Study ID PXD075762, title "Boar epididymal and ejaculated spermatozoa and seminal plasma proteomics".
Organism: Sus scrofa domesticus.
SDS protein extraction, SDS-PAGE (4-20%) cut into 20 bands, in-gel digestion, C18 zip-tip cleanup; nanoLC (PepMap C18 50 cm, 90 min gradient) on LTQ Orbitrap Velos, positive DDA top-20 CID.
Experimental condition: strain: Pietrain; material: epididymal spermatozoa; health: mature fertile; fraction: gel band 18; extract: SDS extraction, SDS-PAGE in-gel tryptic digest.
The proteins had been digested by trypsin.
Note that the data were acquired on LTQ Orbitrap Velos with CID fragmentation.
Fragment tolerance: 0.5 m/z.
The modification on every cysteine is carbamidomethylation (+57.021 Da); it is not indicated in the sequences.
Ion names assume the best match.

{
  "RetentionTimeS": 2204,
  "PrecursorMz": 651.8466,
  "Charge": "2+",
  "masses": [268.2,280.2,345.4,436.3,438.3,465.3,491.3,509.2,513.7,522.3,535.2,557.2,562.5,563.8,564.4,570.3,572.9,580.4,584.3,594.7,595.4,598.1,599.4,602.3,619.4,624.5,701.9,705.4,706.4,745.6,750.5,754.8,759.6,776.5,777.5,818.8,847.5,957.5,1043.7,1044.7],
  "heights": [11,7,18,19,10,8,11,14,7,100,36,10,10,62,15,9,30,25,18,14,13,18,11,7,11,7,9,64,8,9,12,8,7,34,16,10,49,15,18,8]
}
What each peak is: {"y3 +M[+15.9949]NR": 436.3, "y4 +V": 535.2, "y6 +GL": 705.4, "y7 +A": 776.5, "y8 +A": 847.5, "y10 +PV": 1043.7, "y10^2": 522.3, "y11^2 +T": 572.9, "b5-18": 438.3, "b6-18": 509.2, "b7-18": 580.4, "b9-18": 750.5, "y6 isotope": 706.4, "y7 isotope": 777.5, "y10 isotope": 1044.7}
Possible peptides:
#1 GTTPVAAGLVM[+15.9949]NR: secure, 99%
Modified residues: oxidation on M11
Formula: C54H95N17O18S
Monoisotopic mass: 1301.6762 Da
Bond coverage: 7 of 12
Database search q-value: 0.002
Neutral mass: 1301.679 Da
Order not fixed by the main ion series: G1-T2, P4-V5, G8-L9, M11-R13